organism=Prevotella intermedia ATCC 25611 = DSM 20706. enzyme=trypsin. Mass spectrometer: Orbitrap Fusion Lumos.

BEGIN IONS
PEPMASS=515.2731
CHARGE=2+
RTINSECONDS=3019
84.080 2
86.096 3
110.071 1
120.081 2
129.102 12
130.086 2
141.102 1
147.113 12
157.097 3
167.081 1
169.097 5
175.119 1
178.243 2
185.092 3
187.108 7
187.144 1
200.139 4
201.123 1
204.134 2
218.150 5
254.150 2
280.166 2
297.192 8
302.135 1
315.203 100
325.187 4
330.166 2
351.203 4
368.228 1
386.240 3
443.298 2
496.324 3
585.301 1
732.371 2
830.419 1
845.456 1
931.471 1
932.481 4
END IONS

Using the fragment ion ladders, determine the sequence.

Neutral mass 1028.532 Da (precursor m/z 515.2731, 2+).

y series, read from the C-terminus, beginning at water plus a proton (19.018):
y1 147.113: +128.095 = K
y2 204.134: +57.021 = G
y3 351.203: +147.069 = F
y5 585.301: +234.098 = a gap that may be A + Y, or F + S, or H + P (this step gives no order)
y6 732.371: +147.070 = F
y7 845.456: +113.085 = L/I
y8 932.481: +87.025 = S
What remains between the final y ion and the whole peptide (MH+)? 97.06 = P

Putting the steps together: PSLF<234.098>FGK. This is not a full sequence. Any L could be I.

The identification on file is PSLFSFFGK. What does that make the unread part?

SF accounts for the 234.098 gap (calc. 234.100).
The whole peptide comes to 1028.533 Da, against 1028.532 measured.

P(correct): 0.99
Peaks accounted for:
* 84.080 = immonium K-NH3
* 86.096 = immonium L/I
* 120.081 = immonium F
* 129.102 = y1-H2O+
* 130.086 = y1-NH3+
* 147.113 = y1+
* 157.097 = a2+
* 167.081 = b2-H2O+
* 185.092 = b2+
* 187.108 = y2-NH3+
* 204.134 = y2+
* 280.166 = b3-H2O+
* 351.203 = y3+
* 585.301 = y5+
* 732.371 = y6+
* 845.456 = y7+
* 932.481 = y8+